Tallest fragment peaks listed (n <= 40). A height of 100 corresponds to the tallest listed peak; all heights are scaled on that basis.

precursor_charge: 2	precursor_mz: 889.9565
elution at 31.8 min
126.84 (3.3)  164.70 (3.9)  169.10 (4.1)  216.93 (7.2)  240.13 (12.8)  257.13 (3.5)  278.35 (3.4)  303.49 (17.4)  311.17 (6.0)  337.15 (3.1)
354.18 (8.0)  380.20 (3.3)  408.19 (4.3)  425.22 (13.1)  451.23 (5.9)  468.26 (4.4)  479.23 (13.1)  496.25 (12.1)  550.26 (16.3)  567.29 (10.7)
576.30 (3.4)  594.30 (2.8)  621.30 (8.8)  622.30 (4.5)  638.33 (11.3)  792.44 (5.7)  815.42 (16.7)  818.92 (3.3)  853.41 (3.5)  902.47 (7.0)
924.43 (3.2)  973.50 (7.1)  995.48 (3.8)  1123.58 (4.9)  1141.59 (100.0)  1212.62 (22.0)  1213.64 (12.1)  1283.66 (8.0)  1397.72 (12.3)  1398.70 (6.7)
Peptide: AAPAANAAPAASPAATADAAK
Posterior probability: 99%
PTMs: none | Precursor mass error: +1.4 ppm | Explained intensity: 77% | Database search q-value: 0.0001 | Protein match: Methionine--tRNA ligase, cytoplasmic (MetRS, A1ZBE9) | Organism: Drosophila melanogaster | Measured neutral mass: 1777.898 Da
Matched peaks: y6 = 576.30; y9 = 815.42; y10 = 902.47; y11 = 973.50; y13 = 1141.59; y14 = 1212.62; y15 = 1283.66; y16 = 1397.72; y19^2+ = 818.92; b3 = 240.13; b4 = 311.17; b6 = 496.25; b7 = 567.29; b8 = 638.33; y13-H2O = 1123.58; b6-NH3 = 479.23; b7-NH3 = 550.26; b8-NH3 = 621.30; a6 = 468.26; AP internal = 169.10; AAN internal = 257.13; PAAN internal = 354.18; PAANA internal = 425.22

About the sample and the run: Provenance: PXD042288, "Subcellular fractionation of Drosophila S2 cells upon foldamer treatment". The sample was obtained from Drosophila melanogaster. The sample: material: cultured cells; medium: Schneider's Drosophila medium; time: 48 h. The protein sample was treated with trypsin for digestion. The measurements used Q Exactive HF as the mass spectrometer and HCD for fragmentation.